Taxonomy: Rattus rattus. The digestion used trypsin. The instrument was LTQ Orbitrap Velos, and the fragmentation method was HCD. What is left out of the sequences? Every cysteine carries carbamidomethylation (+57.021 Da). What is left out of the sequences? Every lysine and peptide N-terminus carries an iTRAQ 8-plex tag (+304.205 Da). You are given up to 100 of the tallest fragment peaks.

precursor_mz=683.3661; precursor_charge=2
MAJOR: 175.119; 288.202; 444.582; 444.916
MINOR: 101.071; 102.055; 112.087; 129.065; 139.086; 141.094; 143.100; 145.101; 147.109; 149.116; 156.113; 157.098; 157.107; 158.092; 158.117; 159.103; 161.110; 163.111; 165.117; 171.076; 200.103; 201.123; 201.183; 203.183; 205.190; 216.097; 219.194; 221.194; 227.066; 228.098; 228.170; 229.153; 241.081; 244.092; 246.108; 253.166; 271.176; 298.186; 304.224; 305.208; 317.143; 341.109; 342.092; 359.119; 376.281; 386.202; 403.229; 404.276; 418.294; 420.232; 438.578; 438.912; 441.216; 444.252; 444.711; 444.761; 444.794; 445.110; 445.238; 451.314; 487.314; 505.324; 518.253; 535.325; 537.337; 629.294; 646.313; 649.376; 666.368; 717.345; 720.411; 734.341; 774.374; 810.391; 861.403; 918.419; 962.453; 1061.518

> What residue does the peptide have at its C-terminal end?
Arginine, R.

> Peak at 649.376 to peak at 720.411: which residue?
That is a gap of 71.035, so it matches alanine (A) (residue mass 71.037).

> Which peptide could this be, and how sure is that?
VTSGAQDDLR
Certainty: confident, 99%

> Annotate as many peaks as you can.
101.071  imm(Q)
112.087  imm(R-NH3)
157.107  y1-H2O
158.092  y1-NH3
175.119  y1
216.097  internal-SGA
228.098  internal-TSG-H2O
246.108  internal-TSG
271.176  y2-NH3
288.202  y2
305.208  intact tag
317.143  internal-TSGA
359.119  internal-QDD
376.281  a1
386.202  y3-NH3
403.229  y3
404.276  b1
487.314  b2-H2O
505.324  b2
518.253  y4
629.294  y5-NH3
646.313  y5
649.376  b4
717.345  y6
720.411  b5
774.374  y7
861.403  y8
962.453  y9
1061.518  b8-NH3

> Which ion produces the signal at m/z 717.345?
The ion at m/z 717.345 is y6, corresponding to the last 6 residues (AQDDLR), charge 1+.